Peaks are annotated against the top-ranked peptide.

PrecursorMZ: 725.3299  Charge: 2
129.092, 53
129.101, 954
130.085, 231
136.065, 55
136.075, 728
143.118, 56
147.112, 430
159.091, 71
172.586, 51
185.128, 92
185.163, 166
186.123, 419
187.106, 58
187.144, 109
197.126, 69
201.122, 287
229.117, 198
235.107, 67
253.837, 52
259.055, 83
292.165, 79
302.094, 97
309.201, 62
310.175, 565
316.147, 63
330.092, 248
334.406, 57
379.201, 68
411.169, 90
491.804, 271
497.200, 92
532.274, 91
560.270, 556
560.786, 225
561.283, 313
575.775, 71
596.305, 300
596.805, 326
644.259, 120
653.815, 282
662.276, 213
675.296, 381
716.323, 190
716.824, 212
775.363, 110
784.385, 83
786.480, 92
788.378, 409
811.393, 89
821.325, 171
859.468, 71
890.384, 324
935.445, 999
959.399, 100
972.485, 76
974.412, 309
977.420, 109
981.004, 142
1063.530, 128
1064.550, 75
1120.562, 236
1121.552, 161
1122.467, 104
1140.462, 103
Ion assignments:
147.112 y1 +K
310.175 y2 +Y
560.270 y4 +SY
675.296 y5 +D
788.378 y6 +L
935.445 y7 +F
1063.530 y8 +K
532.274 y8^2
1120.562 y9 +G
560.786 y9^2
596.305 y10^2 +A
653.815 y11^2 +D
259.055 b2 +[Formyl]-DD
330.092 b3 +A
662.276 b6 +GKF
775.363 b7 +L
890.384 b8 +D
977.420 b9 +S
129.101 y1-18
130.085 y1-17
292.165 y2-18
497.200 b5-18
644.259 b6-18
959.399 b9-18
1122.467 b10-18
302.094 a3
716.323 parent-18^2
186.123 int(GK)
201.122 int(LD-28)
229.117 int(LD)
316.147 int(LDS)
136.075 imm Y
561.283 y9^2 13C
596.805 y10^2 13C
716.824 parent-18^2 13C
Assignment: [Formyl]-DDAGKFLDSYYK, fairly high
Mods: formylation on the N-terminus
Chemical formula: C66H92N14O23
Calculated monoisotopic mass: 1448.6460 Da
Precursor mass error: -0.5 ppm
Intensity explained: 78%
Backbone bonds with an ion: 11 of 11
Neutral mass: 1448.645 Da

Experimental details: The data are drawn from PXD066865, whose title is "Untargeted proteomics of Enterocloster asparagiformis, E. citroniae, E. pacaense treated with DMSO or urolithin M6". Experimental condition: material: cell lysate; treatment: vehicle (DMSO); time: 4 h. The peptides come from proteins digested with trypsin. Acquisition instrument: Orbitrap Fusion.